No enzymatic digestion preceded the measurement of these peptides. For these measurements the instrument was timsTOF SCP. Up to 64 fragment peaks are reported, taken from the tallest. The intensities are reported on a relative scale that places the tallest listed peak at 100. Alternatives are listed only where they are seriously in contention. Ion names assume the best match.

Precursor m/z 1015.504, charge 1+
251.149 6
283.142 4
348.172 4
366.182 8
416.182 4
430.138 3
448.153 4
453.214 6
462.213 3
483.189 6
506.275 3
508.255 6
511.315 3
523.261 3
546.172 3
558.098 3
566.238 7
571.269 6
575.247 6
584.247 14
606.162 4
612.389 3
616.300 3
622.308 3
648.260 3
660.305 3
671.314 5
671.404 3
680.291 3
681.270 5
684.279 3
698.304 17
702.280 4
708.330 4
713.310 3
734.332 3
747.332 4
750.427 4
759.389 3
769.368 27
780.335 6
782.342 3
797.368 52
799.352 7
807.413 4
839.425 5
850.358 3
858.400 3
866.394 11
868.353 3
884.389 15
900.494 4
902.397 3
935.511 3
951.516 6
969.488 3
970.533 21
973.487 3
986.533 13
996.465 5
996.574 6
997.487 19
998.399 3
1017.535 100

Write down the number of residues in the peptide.
The peptide has 9 residues.

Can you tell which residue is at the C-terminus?
Leucine or isoleucine [L/I].

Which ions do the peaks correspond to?
251.149 b2 +HL; 366.182 b3 +D; 453.214 b4 +S; 584.247 b5 +M; 698.304 b6 +N; 797.368 b7 +V; 884.389 b8 +S; 747.332 y7-H2O; 566.238 b5-H2O; 680.291 b6-H2O; 681.270 b6-NH3; 780.335 b7-NH3; 866.394 b8-H2O; 769.368 a7; 997.487 prec-H2O; 448.153 internal-DSMN

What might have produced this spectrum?
HLDSMNVSL
Estimated probability: 0.99

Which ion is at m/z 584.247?
m/z 584.247 = b5; the first 5 residues (HLDSM), charge 1+.

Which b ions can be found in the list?
b2, b3, b4, b5, b6, b7 and b8.

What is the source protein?
Intermembrane lipid transfer protein VPS13C (VPS13C, Q709C8), residues 1347 to 1355.